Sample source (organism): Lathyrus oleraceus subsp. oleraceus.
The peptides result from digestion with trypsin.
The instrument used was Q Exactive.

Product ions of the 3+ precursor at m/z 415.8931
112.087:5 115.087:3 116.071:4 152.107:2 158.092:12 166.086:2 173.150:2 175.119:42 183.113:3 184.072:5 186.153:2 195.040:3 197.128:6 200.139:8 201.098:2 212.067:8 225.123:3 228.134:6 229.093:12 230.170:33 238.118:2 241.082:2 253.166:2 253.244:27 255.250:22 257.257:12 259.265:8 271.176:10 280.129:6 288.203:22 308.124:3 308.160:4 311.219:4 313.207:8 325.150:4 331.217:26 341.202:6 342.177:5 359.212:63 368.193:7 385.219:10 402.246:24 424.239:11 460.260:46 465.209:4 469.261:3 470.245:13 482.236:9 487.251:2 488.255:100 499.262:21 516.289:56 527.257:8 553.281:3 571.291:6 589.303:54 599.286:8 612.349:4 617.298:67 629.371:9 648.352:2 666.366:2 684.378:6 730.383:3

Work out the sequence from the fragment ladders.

A precursor at m/z 415.8931 with charge 3+ means a neutral mass of 1244.657 Da.

y series, C-terminal end first, starting from the mass of water plus a proton (19.018):
y1 175.119: +156.101 = R
y2 288.203: +113.084 = L/I
y3 402.246: +114.043 = N
y4 516.289: +114.043 = N
y5 629.371: +113.082 = L/I
MH+ exceeds the last y ion by 616.29, corresponding to unidentified residues

Start at 1.007 (a proton) and follow the b series from the N-terminus:
b1 359.212: +358.205 = E with the terminal +229.16
b2 488.255: +129.043 = E
b3 617.298: +129.043 = E
b4 730.383: +113.085 = L/I

The peptide that matches is (+229.16)-EEELNNLR, with a calculated mass of 1244.656 Da. The mass differences alone cannot distinguish L from I.

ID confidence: almost certain, 99%
Peaks accounted for: 112.09 -> immonium R-17, 158.09 -> y1-17, 175.12 -> y1, 200.14 -> int. LN-28, 201.10 -> int. NN-28, 228.13 -> int. LN, 229.09 -> int. NN, 230.17 -> cleaved tag, 271.18 -> y2-17, 288.20 -> y2, 331.22 -> a1, 342.18 -> int. LNN, 359.21 -> b1, 385.22 -> y3-17, 402.25 -> y3, 460.26 -> a2, 470.25 -> b2-18, 488.26 -> b2, 499.26 -> y4-17, 516.29 -> y4, 589.30 -> a3, 599.29 -> b3-18, 612.35 -> y5-17, 617.30 -> b3, 629.37 -> y5, 730.38 -> b4